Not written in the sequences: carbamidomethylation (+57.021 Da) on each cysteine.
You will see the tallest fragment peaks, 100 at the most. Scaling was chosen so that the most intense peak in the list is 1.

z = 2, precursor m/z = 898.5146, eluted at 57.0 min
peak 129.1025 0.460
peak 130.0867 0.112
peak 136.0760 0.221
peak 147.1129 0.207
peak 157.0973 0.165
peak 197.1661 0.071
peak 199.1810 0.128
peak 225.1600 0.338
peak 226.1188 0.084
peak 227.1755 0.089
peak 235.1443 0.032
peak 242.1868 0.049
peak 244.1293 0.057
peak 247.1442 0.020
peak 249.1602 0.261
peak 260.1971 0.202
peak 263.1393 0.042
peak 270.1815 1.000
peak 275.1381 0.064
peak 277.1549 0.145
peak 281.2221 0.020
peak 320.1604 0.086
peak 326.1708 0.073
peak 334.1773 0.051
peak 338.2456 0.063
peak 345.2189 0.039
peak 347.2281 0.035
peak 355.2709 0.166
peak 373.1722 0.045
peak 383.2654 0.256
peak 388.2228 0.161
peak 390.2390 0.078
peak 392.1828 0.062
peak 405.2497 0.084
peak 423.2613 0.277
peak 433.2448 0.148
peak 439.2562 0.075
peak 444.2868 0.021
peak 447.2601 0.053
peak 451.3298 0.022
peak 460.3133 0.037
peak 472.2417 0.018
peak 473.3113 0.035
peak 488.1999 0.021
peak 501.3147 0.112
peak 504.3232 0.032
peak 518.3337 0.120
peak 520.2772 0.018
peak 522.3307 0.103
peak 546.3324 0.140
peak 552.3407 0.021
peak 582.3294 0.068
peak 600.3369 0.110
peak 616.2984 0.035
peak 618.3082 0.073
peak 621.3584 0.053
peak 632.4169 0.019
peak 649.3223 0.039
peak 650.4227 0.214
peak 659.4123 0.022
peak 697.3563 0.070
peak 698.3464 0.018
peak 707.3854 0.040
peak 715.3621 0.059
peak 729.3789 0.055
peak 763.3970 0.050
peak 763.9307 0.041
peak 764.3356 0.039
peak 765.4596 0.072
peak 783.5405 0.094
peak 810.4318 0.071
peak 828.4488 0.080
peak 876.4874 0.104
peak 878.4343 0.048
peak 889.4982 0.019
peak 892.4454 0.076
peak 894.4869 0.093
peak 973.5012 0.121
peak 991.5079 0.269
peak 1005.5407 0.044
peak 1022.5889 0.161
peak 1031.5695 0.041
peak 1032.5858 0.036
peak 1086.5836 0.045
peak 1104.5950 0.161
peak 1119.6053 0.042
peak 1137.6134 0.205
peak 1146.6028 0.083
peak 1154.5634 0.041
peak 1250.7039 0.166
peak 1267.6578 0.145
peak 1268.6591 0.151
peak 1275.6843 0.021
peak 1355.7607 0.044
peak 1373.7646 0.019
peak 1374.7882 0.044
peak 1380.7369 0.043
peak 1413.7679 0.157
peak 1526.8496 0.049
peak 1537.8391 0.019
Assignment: GVLLYLDKEDKVYLK
Conf.: 0.99
Molecular formula: C85H138N18O24 | Precursor error: +0.8 ppm | Bonds covered: 13 of 14 | Species: Homo sapiens | Neutral mass: 1795.015 Da | Stretches of unproven order: G1-V2
Assigned peaks:
147.1129	y1
260.1971	y2
423.2613	y3
522.3307	y4
650.4227	y5
765.4596	y6
894.4869	y7
1022.5889	y8
1137.6134	y9
1250.7039	y10
1413.7679	y11
707.3854	y11++
1526.8496	y12
763.9307	y12++
157.0973	b2
270.1815	b3
383.2654	b4
546.3324	b5
659.4123	b6
1031.5695	b9
1146.6028	b10
1373.7646	b12
130.0867	y1-NH3
405.2497	y3-H2O
876.4874	y7-H2O
1119.6053	y9-H2O
1355.7607	b12-H2O
129.1025	a2
242.1868	a3
355.2709	a4
518.3337	a5
889.4982	parent-H2O++
199.1810	int LL-CO
227.1755	int LL
235.1443	int VY-CO
244.1293	int DK
249.1602	int LY-CO
263.1393	int VY
277.1549	int LY
373.1722	int DKE
390.2390	int LLY
392.1828	int YLD
472.2417	int EDKV
488.1999	int DKED
520.2772	int YLDK
136.0760	Y immonium

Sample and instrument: The sample originates from Homo sapiens. The data were collected using HCD fragmentation.